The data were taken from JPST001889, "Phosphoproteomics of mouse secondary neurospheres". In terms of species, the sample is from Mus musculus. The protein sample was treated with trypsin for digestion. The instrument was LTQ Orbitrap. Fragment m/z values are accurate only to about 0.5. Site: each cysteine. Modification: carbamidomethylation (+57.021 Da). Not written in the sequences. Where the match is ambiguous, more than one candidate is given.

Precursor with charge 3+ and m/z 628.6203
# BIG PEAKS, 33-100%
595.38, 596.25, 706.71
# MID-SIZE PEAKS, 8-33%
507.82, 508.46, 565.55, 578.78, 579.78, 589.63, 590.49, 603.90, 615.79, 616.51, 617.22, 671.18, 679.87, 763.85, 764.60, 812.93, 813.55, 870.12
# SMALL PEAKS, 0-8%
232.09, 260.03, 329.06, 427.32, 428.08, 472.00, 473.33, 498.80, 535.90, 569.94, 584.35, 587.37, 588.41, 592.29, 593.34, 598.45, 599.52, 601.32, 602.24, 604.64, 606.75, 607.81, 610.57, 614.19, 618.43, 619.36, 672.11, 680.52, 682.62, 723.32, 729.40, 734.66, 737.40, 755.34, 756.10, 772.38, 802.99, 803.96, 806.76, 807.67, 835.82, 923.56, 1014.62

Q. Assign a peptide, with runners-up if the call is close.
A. CVS[+79.9663]VQTDPTDEVPTKK
Match confidence: near certain, 99%

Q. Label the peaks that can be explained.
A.
m/z 232.09: a2+
m/z 260.03: b2+
m/z 473.33: y4+
m/z 507.82: y9++
m/z 565.55: y10++
m/z 615.79: y11++
m/z 679.87: y12++
m/z 706.71: b12++
m/z 729.40: y13++
m/z 755.34: b6+
m/z 763.85: y14-H3PO4++
m/z 772.38: b7-H3PO4+
m/z 812.93: y14++
m/z 1014.62: y9+

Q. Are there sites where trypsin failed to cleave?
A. 1, namely after K15.